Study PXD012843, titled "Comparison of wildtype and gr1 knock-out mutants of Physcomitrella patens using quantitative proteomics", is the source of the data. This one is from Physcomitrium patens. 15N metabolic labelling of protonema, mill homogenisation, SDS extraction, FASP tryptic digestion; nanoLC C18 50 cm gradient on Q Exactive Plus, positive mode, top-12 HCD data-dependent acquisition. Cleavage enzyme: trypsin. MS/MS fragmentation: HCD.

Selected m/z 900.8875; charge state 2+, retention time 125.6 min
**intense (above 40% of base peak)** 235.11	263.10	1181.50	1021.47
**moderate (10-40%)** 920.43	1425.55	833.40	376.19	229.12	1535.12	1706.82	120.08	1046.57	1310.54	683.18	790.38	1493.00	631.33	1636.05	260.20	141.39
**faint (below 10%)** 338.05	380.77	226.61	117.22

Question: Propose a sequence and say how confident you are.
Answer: DFLDEC(cam)TSSDDQQLK - 99%

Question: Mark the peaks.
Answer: 120.08 -> immonium F, 229.12 -> int LD, 235.11 -> a2, 260.20 -> y2, 263.10 -> b2, 376.19 -> b3, 631.33 -> y5, 833.40 -> y7, 920.43 -> y8, 1021.47 -> y9, 1181.50 -> y10, 1310.54 -> y11, 1425.55 -> y12

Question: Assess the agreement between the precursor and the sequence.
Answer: Referenced to the computed m/z of 900.8833, the error is +4.7 ppm.

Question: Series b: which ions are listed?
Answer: b2 and b3.